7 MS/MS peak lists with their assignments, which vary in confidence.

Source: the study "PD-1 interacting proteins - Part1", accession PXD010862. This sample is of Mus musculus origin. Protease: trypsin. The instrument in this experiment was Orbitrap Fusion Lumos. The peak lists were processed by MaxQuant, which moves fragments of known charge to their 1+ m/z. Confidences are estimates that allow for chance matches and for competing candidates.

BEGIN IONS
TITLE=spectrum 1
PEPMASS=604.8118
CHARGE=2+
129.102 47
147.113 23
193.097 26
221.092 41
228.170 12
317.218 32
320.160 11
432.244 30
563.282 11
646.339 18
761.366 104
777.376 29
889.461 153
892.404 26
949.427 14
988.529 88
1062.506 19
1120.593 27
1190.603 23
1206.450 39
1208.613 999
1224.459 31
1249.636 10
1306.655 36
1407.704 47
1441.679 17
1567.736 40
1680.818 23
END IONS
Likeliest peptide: GYVKDVDDGLK (99%)
PTMs: none | Monoisotopic mass: 1207.6085 Da | Intensity explained: 85% | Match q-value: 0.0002
Ions assigned: {"1208.61": "p", "889.46": "y8", "761.37": "y7", "988.53": "y9", "129.10": "y1-H2O", "221.09": "b2", "317.22": "y3", "432.24": "y4", "777.38": "b7", "892.40": "b8", "193.10": "a2", "147.11": "y1", "1062.51": "b10", "646.34": "y6", "949.43": "b9", "563.28": "b5", "320.16": "b3"}

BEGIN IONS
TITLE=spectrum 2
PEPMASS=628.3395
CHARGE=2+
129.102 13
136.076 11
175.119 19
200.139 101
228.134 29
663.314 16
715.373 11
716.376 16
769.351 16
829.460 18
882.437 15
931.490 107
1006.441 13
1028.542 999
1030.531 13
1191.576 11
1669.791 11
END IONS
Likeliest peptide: NIPPSDMIQIK (60%) / none of these (40%)
Ions assigned: {"1028.54": "y9", "931.49": "y8", "200.14": "a2", "228.13": "b2", "129.10": "y1-H2O"}

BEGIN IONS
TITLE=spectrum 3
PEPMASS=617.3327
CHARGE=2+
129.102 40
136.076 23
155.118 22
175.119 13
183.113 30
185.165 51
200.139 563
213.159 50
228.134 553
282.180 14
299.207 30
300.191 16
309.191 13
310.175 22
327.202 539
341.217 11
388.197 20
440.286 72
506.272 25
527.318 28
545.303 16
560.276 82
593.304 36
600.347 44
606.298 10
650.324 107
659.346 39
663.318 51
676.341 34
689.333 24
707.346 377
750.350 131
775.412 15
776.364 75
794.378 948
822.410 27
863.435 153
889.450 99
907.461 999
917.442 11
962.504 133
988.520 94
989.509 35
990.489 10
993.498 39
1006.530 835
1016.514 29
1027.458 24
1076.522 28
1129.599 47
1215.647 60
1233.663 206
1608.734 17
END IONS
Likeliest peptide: QVVLQKSM[+15.9949]ER (90%)
PTMs: oxidation on M8 | Monoisotopic mass: 1232.6547 Da | Intensity explained: 75% | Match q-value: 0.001
Ions assigned: {"907.46": "y7", "794.38": "y6", "1006.53": "y8", "200.14": "a2", "228.13": "b2", "327.20": "b3", "1233.66": "p", "889.45": "y7-H2O", "988.52": "y8-H2O", "776.36": "y6-H2O", "440.29": "b4", "185.17": "internal-VL-CO", "213.16": "internal-VL", "989.51": "y8-NH3", "299.21": "a3", "310.18": "b3-NH3", "175.12": "y1", "309.19": "b3-H2O", "341.22": "internal-VLQ"}

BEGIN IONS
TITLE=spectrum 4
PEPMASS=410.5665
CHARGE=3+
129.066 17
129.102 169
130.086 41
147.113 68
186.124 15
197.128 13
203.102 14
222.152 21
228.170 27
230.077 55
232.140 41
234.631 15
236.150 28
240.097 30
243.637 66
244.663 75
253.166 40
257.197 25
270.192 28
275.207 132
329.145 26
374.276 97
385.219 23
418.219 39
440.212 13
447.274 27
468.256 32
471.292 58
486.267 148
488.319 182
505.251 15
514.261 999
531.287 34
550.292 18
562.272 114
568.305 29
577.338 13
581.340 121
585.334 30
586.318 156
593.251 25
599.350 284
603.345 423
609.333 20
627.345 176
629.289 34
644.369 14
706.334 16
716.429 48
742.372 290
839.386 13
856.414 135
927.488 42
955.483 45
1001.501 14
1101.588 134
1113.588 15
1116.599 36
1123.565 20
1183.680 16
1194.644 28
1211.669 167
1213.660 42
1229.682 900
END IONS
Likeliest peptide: QQKLEKEAQK (80%) / QQKELKEAQK (5%)
Ions assigned for the first candidate: {"1229.68": "p", "603.35": "y5", "599.35": "a5", "627.35": "b5", "129.10": "y1-H2O", "586.32": "y5-NH3", "147.11": "y1", "130.09": "y1-NH3", "240.10": "b2-NH3", "585.33": "y5-H2O", "385.22": "b3", "609.33": "b5-H2O"}

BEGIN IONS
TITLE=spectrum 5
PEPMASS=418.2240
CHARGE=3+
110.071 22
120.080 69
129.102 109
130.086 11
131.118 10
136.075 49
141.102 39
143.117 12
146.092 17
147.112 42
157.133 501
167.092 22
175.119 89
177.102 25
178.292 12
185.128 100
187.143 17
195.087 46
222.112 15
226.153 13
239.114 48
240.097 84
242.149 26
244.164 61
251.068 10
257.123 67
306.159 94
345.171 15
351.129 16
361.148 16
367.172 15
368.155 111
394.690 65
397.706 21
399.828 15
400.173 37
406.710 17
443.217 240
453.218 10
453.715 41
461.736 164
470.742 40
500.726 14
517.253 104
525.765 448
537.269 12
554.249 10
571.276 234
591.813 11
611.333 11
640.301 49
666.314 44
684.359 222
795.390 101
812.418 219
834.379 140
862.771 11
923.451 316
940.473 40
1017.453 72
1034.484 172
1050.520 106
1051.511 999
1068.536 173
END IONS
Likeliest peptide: ALQQQLQHMR (99%)
PTMs: none | Monoisotopic mass: 1251.6506 Da | Intensity explained: 59% | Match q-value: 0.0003
Ions assigned: {"1051.51": "y8-NH3", "157.13": "a2", "923.45": "y7-NH3", "443.22": "y3", "571.28": "y4", "684.36": "y5", "812.42": "y6", "1068.54": "y8", "795.39": "y6-NH3", "185.13": "b2", "306.16": "y2", "175.12": "y1", "257.12": "internal-QQ", "470.74": "y7^2", "940.47": "y7", "242.15": "internal-LQ", "110.07": "immonium H", "406.71": "y6^2", "222.11": "y3^2", "554.25": "y4-NH3"}

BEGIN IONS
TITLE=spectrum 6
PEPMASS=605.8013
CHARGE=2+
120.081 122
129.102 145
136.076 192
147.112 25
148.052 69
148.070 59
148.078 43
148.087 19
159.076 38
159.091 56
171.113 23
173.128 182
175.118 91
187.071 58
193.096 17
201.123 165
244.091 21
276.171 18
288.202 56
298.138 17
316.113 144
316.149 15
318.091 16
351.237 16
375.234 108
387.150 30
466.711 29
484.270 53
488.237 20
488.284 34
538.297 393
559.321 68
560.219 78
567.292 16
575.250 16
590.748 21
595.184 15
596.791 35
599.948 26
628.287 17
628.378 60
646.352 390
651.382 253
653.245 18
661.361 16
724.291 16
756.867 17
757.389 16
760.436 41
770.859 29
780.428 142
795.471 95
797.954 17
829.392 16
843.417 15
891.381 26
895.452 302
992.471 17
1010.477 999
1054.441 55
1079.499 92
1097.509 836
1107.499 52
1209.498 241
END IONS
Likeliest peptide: LSDDEIYSLR (99%)
PTMs: none | Monoisotopic mass: 1209.5877 Da | Intensity explained: 63% | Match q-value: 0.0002
Ions assigned: {"1010.48": "y8", "1097.51": "y9", "538.30": "y4", "895.45": "y7", "651.38": "y5", "136.08": "immonium Y", "173.13": "a2", "201.12": "b2", "780.43": "y6", "375.23": "y3", "1079.50": "y9-H2O", "175.12": "y1", "560.22": "b5", "288.20": "y2", "596.79": "p-H2O^2", "992.47": "y8-H2O", "298.14": "b3-H2O", "318.09": "internal-SDD", "316.15": "b3"}

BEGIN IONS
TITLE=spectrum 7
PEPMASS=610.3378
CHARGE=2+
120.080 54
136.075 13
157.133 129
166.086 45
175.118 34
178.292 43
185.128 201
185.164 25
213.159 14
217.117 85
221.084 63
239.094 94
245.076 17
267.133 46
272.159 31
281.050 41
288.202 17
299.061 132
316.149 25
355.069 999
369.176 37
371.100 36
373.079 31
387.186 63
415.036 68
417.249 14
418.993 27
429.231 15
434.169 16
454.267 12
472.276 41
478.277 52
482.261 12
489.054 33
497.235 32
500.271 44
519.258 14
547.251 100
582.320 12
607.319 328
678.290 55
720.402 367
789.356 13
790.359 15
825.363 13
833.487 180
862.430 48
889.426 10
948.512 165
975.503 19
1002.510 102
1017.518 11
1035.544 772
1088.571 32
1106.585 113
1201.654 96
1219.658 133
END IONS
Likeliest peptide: EKEILFTPSR (90%)
PTMs: none | Monoisotopic mass: 1218.6608 Da | Intensity explained: 25% | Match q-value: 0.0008
Ions assigned: {"720.40": "y6", "607.32": "y5", "833.49": "y7", "1219.66": "p", "387.19": "b3", "120.08": "immonium F", "500.27": "b4", "472.28": "a4", "369.18": "b3-H2O", "175.12": "y1", "417.25": "y7^2", "482.26": "b4-H2O"}